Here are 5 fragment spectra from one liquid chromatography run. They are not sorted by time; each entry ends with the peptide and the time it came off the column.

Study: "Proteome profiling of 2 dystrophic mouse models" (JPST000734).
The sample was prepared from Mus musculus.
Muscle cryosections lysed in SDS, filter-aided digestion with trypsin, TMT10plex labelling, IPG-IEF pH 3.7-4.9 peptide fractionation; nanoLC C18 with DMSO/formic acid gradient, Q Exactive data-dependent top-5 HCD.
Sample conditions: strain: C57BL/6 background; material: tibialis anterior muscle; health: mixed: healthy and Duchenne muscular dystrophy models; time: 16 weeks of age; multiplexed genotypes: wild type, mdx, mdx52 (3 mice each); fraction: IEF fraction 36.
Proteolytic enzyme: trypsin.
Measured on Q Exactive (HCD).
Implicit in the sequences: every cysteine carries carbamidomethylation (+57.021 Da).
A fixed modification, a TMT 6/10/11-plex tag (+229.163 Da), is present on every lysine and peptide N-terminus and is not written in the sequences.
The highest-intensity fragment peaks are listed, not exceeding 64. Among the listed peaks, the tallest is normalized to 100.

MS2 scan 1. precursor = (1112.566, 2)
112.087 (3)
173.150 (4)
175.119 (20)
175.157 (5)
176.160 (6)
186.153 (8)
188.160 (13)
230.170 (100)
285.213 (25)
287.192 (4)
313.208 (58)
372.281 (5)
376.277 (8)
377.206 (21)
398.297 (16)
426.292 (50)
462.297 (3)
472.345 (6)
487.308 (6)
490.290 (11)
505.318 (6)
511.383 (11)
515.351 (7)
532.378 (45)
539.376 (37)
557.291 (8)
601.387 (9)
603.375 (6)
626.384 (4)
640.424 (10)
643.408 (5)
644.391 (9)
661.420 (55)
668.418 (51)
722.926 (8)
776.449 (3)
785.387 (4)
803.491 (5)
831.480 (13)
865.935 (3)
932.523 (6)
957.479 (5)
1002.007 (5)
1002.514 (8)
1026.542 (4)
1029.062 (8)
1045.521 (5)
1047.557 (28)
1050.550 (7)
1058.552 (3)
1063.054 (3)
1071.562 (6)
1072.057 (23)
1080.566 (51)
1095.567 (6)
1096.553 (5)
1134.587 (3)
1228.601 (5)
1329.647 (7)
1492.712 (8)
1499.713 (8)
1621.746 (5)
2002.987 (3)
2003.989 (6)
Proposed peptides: {"M(+15.99)LLEYTDSSYDEKR": 0.99}
Peak assignments:
112.087 (3) = R-NH3 immonium
173.150 (4) = ?
175.119 (20) = y1
175.157 (5) = ?
176.160 (6) = ?
186.153 (8) = ?
188.160 (13) = ?
230.170 (100) = intact tag
285.213 (25) = ?
287.192 (4) = ?
313.208 (58) = ?
372.281 (5) = ?
376.277 (8) = ?
377.206 (21) = b1
398.297 (16) = ?
426.292 (50) = b2-CH4SO
462.297 (3) = a2
472.345 (6) = ?
487.308 (6) = ?
490.290 (11) = b2
505.318 (6) = ?
511.383 (11) = ?
515.351 (7) = y2-NH3
532.378 (45) = y2
539.376 (37) = b3-CH4SO
557.291 (8) = y7(2+)
601.387 (9) = ?
603.375 (6) = b3
626.384 (4) = ?
640.424 (10) = ?
643.408 (5) = y3-H2O
644.391 (9) = y3-NH3
661.420 (55) = y3
668.418 (51) = b4-CH4SO
722.926 (8) = ?
776.449 (3) = y4
785.387 (4) = ?
803.491 (5) = ?
831.480 (13) = b5-CH4SO
865.935 (3) = ?
932.523 (6) = ?
957.479 (5) = ?
1002.007 (5) = ?
1002.514 (8) = ?
1026.542 (4) = y6
1029.062 (8) = ?
1045.521 (5) = ?
1047.557 (28) = b7-CH4SO
1050.550 (7) = ?
1058.552 (3) = ?
1063.054 (3) = ?
1071.562 (6) = ?
1072.057 (23) = ?
1080.566 (51) = parent-CH4SO(2+)
1095.567 (6) = y7-H2O
1096.553 (5) = y7-NH3
1134.587 (3) = b8-CH4SO
1228.601 (5) = y8
1329.647 (7) = y9
1492.712 (8) = y10
1499.713 (8) = b11-CH4SO
1621.746 (5) = y11
2002.987 (3) = ?
2003.989 (6) = ?
RT (min): 40.6

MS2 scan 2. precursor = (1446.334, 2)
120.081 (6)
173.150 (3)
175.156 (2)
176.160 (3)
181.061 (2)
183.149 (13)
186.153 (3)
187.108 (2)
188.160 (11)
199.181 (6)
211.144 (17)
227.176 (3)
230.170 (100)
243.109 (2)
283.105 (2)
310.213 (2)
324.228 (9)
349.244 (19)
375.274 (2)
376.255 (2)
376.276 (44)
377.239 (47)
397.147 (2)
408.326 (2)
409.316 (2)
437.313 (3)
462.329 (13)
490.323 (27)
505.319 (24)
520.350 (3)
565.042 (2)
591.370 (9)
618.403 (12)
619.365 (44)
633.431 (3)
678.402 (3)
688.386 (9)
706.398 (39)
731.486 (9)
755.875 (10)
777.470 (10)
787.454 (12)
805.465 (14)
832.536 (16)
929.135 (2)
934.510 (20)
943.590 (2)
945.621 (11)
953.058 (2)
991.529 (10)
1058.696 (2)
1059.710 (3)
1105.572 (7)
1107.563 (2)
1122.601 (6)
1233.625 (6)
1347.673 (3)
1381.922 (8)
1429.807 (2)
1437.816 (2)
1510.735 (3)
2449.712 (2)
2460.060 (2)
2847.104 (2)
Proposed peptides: {"FLESVEGNQNYPLLLLTLLEK": 0.99}
Peak assignments:
120.081 (6) = F immonium
173.150 (3) = ?
175.156 (2) = ?
176.160 (3) = ?
181.061 (2) = ?
183.149 (13) = internal PL-CO
186.153 (3) = ?
187.108 (2) = internal SV
188.160 (11) = ?
199.181 (6) = internal LL-CO
211.144 (17) = internal PL
227.176 (3) = internal LL
230.170 (100) = intact tag
243.109 (2) = internal NQ
283.105 (2) = ?
310.213 (2) = ?
324.228 (9) = internal PLL
349.244 (19) = a1
375.274 (2) = ?
376.255 (2) = ?
376.276 (44) = y1
377.239 (47) = b1
397.147 (2) = ?
408.326 (2) = ?
409.316 (2) = ?
437.313 (3) = internal PLLL
462.329 (13) = a2
490.323 (27) = b2
505.319 (24) = y2
520.350 (3) = ?
565.042 (2) = ?
591.370 (9) = a3
618.403 (12) = y3
619.365 (44) = b3
633.431 (3) = ?
678.402 (3) = a4
688.386 (9) = b4-H2O
706.398 (39) = b4
731.486 (9) = y4
755.875 (10) = ?
777.470 (10) = a5
787.454 (12) = b5-H2O
805.465 (14) = b5
832.536 (16) = y5
929.135 (2) = ?
934.510 (20) = b6
943.590 (2) = ?
945.621 (11) = y6
953.058 (2) = ?
991.529 (10) = b7
1058.696 (2) = y7
1059.710 (3) = ?
1105.572 (7) = b8
1107.563 (2) = ?
1122.601 (6) = ?
1233.625 (6) = b9
1347.673 (3) = b10
1381.922 (8) = y10
1429.807 (2) = ?
1437.816 (2) = parent-NH3(2+)
1510.735 (3) = b11
2449.712 (2) = ?
2460.060 (2) = ?
2847.104 (2) = ?
RT (min): 61.6

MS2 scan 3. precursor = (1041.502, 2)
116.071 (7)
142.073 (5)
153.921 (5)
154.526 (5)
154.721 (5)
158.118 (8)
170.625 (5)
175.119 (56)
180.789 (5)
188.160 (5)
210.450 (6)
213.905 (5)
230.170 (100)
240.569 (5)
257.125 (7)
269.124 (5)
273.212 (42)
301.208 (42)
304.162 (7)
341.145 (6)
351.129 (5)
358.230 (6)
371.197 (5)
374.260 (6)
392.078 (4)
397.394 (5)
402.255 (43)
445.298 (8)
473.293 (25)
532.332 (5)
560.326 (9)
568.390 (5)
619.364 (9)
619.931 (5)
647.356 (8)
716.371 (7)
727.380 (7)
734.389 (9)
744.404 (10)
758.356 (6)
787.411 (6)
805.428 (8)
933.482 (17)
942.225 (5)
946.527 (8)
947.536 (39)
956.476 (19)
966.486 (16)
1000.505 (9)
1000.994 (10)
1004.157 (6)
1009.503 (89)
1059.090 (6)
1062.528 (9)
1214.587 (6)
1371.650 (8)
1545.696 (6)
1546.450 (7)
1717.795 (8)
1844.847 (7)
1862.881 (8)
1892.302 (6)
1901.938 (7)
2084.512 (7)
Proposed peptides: {"ATASSSAQEM(+15.99)EQQLAER": 0.99}
Peak assignments:
116.071 (7) = ?
142.073 (5) = ?
153.921 (5) = ?
154.526 (5) = ?
154.721 (5) = ?
158.118 (8) = ?
170.625 (5) = ?
175.119 (56) = y1
180.789 (5) = ?
188.160 (5) = ?
210.450 (6) = ?
213.905 (5) = ?
230.170 (100) = intact tag
240.569 (5) = ?
257.125 (7) = ?
269.124 (5) = ?
273.212 (42) = a1
301.208 (42) = b1
304.162 (7) = y2
341.145 (6) = ?
351.129 (5) = ?
358.230 (6) = ?
371.197 (5) = ?
374.260 (6) = a2
392.078 (4) = ?
397.394 (5) = ?
402.255 (43) = b2
445.298 (8) = a3
473.293 (25) = b3
532.332 (5) = a4
560.326 (9) = b4
568.390 (5) = ?
619.364 (9) = a5
619.931 (5) = ?
647.356 (8) = b5
716.371 (7) = ?
727.380 (7) = y6-NH3
734.389 (9) = b6
744.404 (10) = y6
758.356 (6) = ?
787.411 (6) = b7-H2O
805.428 (8) = b7
933.482 (17) = b8
942.225 (5) = ?
946.527 (8) = ?
947.536 (39) = ?
956.476 (19) = y8-CH4SO
966.486 (16) = ?
1000.505 (9) = ?
1000.994 (10) = ?
1004.157 (6) = ?
1009.503 (89) = parent-CH4SO(2+)
1059.090 (6) = ?
1062.528 (9) = b9
1214.587 (6) = ?
1371.650 (8) = y12-CH4SO
1545.696 (6) = ?
1546.450 (7) = ?
1717.795 (8) = y16-CH4SO
1844.847 (7) = ?
1862.881 (8) = ?
1892.302 (6) = ?
1901.938 (7) = ?
2084.512 (7) = ?
RT (min): 27.2

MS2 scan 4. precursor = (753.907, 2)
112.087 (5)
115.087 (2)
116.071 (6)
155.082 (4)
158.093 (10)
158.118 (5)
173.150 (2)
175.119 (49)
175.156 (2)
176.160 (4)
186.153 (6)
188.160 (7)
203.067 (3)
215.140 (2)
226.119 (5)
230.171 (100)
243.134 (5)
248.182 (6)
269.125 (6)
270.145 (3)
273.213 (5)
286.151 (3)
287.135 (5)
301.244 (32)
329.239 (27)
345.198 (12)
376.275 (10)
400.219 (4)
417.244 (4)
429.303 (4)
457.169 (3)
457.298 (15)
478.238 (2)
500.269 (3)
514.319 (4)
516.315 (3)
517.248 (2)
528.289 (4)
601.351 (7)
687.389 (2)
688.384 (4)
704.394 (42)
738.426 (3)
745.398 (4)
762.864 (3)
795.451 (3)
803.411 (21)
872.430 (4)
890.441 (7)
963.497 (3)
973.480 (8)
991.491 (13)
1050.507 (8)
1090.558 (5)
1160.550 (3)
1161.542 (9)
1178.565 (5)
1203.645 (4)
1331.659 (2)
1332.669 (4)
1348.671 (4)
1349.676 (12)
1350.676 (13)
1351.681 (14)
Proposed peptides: {"VQGSSDSTVLER": 0.99}
Peak assignments:
112.087 (5) = R-NH3 immonium
115.087 (2) = ?
116.071 (6) = ?
155.082 (4) = ?
158.093 (10) = y1-NH3
158.118 (5) = ?
173.150 (2) = ?
175.119 (49) = y1
175.156 (2) = ?
176.160 (4) = ?
186.153 (6) = ?
188.160 (7) = ?
203.067 (3) = internal SD
215.140 (2) = internal LE-CO
226.119 (5) = ?
230.171 (100) = intact tag
243.134 (5) = internal LE
248.182 (6) = ?
269.125 (6) = ?
270.145 (3) = ?
273.213 (5) = ?
286.151 (3) = y2-H2O
287.135 (5) = y2-NH3
301.244 (32) = a1
329.239 (27) = b1
345.198 (12) = ?
376.275 (10) = ?
400.219 (4) = y3-NH3
417.244 (4) = y3
429.303 (4) = a2
457.169 (3) = ?
457.298 (15) = b2
478.238 (2) = ?
500.269 (3) = ?
514.319 (4) = b3
516.315 (3) = y4
517.248 (2) = y10-NH3(2+)
528.289 (4) = ?
601.351 (7) = b4
687.389 (2) = ?
688.384 (4) = b5
704.394 (42) = y6
738.426 (3) = ?
745.398 (4) = ?
762.864 (3) = ?
795.451 (3) = ?
803.411 (21) = b6
872.430 (4) = b7-H2O
890.441 (7) = b7
963.497 (3) = a8
973.480 (8) = b8-H2O
991.491 (13) = b8
1050.507 (8) = y10
1090.558 (5) = b9
1160.550 (3) = y11-H2O
1161.542 (9) = y11-NH3
1178.565 (5) = y11
1203.645 (4) = b10
1331.659 (2) = ?
1332.669 (4) = ?
1348.671 (4) = ?
1349.676 (12) = ?
1350.676 (13) = ?
1351.681 (14) = ?
RT (min): 29.5

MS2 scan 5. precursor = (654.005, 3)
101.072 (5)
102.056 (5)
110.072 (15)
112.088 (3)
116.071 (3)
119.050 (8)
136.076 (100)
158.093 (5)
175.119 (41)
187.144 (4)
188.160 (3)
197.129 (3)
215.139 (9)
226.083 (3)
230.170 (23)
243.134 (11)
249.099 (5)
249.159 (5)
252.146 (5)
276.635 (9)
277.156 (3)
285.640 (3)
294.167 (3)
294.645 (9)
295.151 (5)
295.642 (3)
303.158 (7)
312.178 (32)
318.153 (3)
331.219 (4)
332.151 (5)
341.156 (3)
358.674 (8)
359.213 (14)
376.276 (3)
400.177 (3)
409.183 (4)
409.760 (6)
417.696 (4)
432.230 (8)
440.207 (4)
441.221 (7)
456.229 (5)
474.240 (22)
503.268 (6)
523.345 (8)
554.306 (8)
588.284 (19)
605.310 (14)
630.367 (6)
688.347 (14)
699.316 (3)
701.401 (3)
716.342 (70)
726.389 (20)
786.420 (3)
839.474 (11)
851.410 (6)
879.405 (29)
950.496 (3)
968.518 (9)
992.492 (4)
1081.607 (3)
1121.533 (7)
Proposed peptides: {"EDNQYLELATLEHR": 0.99}
Peak assignments:
101.072 (5) = Q immonium
102.056 (5) = E immonium
110.072 (15) = H immonium
112.088 (3) = R-NH3 immonium
116.071 (3) = ?
119.050 (8) = ?
136.076 (100) = Y immonium
158.093 (5) = y1-NH3
175.119 (41) = y1
187.144 (4) = internal TL-CO
188.160 (3) = ?
197.129 (3) = internal TL-H2O
215.139 (9) = internal TL
226.083 (3) = ?
230.170 (23) = intact tag
243.134 (11) = internal LE
249.099 (5) = ?
249.159 (5) = internal YL-CO
252.146 (5) = ?
276.635 (9) = ?
277.156 (3) = internal YL
285.640 (3) = ?
294.167 (3) = y2-H2O
294.645 (9) = ?
295.151 (5) = y2-NH3
295.642 (3) = ?
303.158 (7) = ?
312.178 (32) = y2
318.153 (3) = ?
331.219 (4) = a1
332.151 (5) = ?
341.156 (3) = ?
358.674 (8) = ?
359.213 (14) = b1
376.276 (3) = ?
400.177 (3) = ?
409.183 (4) = ?
409.760 (6) = ?
417.696 (4) = ?
432.230 (8) = ?
440.207 (4) = ?
441.221 (7) = y3
456.229 (5) = b2-H2O
474.240 (22) = b2
503.268 (6) = ?
523.345 (8) = ?
554.306 (8) = y4
588.284 (19) = b3
605.310 (14) = ?
630.367 (6) = ?
688.347 (14) = a4
699.316 (3) = b4-NH3
701.401 (3) = ?
716.342 (70) = b4
726.389 (20) = y6
786.420 (3) = ?
839.474 (11) = y7
851.410 (6) = a5
879.405 (29) = b5
950.496 (3) = ?
968.518 (9) = y8
992.492 (4) = b6
1081.607 (3) = y9
1121.533 (7) = b7
RT (min): 45.6